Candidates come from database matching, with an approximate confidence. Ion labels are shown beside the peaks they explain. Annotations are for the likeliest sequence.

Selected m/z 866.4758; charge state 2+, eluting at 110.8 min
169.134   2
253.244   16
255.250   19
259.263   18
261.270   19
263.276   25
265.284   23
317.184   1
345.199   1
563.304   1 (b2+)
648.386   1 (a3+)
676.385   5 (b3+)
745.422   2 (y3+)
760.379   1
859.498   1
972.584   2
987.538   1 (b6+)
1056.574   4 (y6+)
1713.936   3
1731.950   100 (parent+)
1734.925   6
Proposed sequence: [TMTpro]-EEIPVDYMK[TMTpro]
Certainty: 90%
PTMs: a TMTpro tag on the N-terminus and a TMTpro tag on K9
Molecular formula: C66[13C]14H128N12[15N]4O23S
Monoisotopic mass: 1730.9410 Da
Error: -2.3 ppm
Share of listed intensity explained: 45%
Order not shown by the fragments: E1-E2, P4-D6, Y7-K9

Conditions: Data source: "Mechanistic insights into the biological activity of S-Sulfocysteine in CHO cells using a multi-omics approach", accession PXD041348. The sample was prepared from Cricetulus griseus. Recorded for this sample: run type: fraction series; strain: CHO-K1 GS; material: cells; extract: tryptic peptides, high pH reversed-phase fraction; fraction: fraction 2. The protein sample was treated with trypsin for digestion. Measurements were performed with timsTOF Pro as the instrument.